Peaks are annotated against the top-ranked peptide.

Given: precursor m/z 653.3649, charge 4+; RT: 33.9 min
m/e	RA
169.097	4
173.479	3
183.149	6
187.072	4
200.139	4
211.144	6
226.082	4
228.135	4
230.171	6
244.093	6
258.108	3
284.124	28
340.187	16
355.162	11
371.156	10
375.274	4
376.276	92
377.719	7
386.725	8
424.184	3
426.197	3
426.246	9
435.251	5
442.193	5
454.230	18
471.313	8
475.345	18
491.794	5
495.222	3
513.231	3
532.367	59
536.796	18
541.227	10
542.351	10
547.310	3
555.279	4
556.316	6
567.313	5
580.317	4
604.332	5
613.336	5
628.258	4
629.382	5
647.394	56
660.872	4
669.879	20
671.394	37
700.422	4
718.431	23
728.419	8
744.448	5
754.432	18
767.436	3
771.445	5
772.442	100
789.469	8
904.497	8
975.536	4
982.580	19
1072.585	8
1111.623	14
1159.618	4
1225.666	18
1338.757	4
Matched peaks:
m/z 169.097: internal-PA
m/z 183.149: internal-PL-CO
m/z 187.072: internal-AD
m/z 200.139: internal-NI-CO
m/z 211.144: internal-PL
m/z 226.082: internal-EN-H2O
m/z 228.135: internal-NI
m/z 230.171: cleaved tag
m/z 244.093: internal-EN
m/z 258.108: internal-ADA
m/z 284.124: internal-PAD
m/z 340.187: internal-PLE
m/z 355.162: internal-PADA
m/z 371.156: internal-SPAD
m/z 376.276: y1
m/z 386.725: y6-NH3^2
m/z 426.197: internal-PADAA
m/z 454.230: internal-PLEN
m/z 471.313: b2
m/z 475.345: y2
m/z 532.367: y3
m/z 536.796: y9^2
m/z 541.227: internal-PADAAD
m/z 542.351: b3
m/z 567.313: internal-PLENI
m/z 580.317: y10^2
m/z 629.382: y4-H2O
m/z 647.394: y4
m/z 671.394: b4
m/z 700.422: y5-H2O
m/z 718.431: y5
m/z 744.448: a5
m/z 754.432: b5-H2O
m/z 772.442: b5
m/z 789.469: y6
m/z 904.497: y7
m/z 975.536: y8
m/z 982.580: b7
m/z 1072.585: y9
m/z 1111.623: b8
m/z 1159.618: y10
m/z 1225.666: b9
m/z 1338.757: b10
Ranking: {"(tmt)-LQAETPLENILSPADAADGVK(tmt)": "99%"}
PTMs: a TMT 6/10/11-plex tag on the N-terminus and a TMT 6/10/11-plex tag on K21; Chemical formula: C109[13C]8H194N26[15N]2O38; Precursor error: -0.5 ppm; Intensity explained: 86%; Protein: Pherophorin domain-containing protein (CHLRE_04g221450v5, A0A2K3DUA6); Protein positions: 175-195; Observed mass: 2609.430 Da; Order taken from the database: L1-Q2, P6-L7

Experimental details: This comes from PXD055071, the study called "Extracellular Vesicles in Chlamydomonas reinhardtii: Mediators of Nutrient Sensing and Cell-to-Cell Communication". The sample was sourced from Chlamydomonas reinhardtii. Sample conditions: material: extracellular vesicles from culture medium. Protease used: trypsin. Which instrument and fragmentation? Orbitrap Fusion and HCD.